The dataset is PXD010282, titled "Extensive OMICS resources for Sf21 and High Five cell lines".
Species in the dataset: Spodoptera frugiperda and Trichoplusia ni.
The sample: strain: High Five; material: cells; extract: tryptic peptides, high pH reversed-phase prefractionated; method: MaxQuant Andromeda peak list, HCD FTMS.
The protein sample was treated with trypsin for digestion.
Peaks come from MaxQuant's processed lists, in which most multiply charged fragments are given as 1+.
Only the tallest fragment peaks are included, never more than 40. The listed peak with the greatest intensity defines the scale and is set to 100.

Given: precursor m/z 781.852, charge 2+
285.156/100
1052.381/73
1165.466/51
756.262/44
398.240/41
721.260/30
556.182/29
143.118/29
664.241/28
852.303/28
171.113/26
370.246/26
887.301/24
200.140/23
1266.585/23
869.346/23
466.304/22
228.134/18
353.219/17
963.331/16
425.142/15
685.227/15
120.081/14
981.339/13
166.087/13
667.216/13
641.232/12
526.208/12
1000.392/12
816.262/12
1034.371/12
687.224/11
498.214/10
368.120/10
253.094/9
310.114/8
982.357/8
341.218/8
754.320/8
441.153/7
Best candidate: GLNLLAEMGHDDMF [99%]
PTMs: none; Formula: C67H103N17O22S2; Calculated mass: 1561.6905 Da; Bonds covered: 10 of 13; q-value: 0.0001; Observed mass: 1561.689 Da; Residues the ladder does not order: G1-L2, H10-D12
Matched peaks:
* 166.087 = y1
* 664.241 = y5
* 721.260 = y6
* 852.303 = y7
* 981.339 = y8
* 1052.381 = y9
* 1165.466 = y10
* 171.113 = b2
* 285.156 = b3
* 398.240 = b4
* 1266.585 = b12
* 963.331 = y8-H2O
* 1034.371 = y9-H2O
* 143.118 = a2
* 370.246 = a4
* 200.140 = LN-CO internal
* 228.134 = LN internal
* 253.094 = HD internal
* 310.114 = GHD internal
* 341.218 = LNL internal
* 368.120 = HDD internal
* 425.142 = GHDD internal
* 441.153 = MGHD internal
* 120.081 = imm. F